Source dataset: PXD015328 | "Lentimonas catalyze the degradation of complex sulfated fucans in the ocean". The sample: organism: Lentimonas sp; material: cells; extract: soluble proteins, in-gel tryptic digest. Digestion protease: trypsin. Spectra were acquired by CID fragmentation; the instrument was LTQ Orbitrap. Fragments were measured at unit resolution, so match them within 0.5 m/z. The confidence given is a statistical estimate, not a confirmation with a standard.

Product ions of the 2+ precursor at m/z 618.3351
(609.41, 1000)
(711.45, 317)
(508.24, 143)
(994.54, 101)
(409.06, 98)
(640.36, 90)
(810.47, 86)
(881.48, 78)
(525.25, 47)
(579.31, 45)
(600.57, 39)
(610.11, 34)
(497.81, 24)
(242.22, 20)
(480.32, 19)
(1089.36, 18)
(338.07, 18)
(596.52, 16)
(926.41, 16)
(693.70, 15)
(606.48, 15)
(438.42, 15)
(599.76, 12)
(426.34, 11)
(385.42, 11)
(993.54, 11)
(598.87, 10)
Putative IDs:
#1 QIIAVADSYQK	0.99
Modified residues: none
Precursor error: -0.1 ppm
Intensity explained: 85%
Bond coverage: 4 of 10
Observed mass: 1234.656 Da
Stretches of unproven order: Q1-I2, V5-A6, D7-K11
What each peak is: b2 = 242.22, b4 = 426.34, y9++ = 497.81, y4-NH3 or b5-NH3 = 508.24, b6-NH3 = 579.31, b6 = 596.52, precursor-H2O++ = 609.41, precursor-NH3++ = 610.11, y5 = 640.36, y6 or b7 = 711.45, y7 = 810.47, y8 = 881.48, y9 = 994.54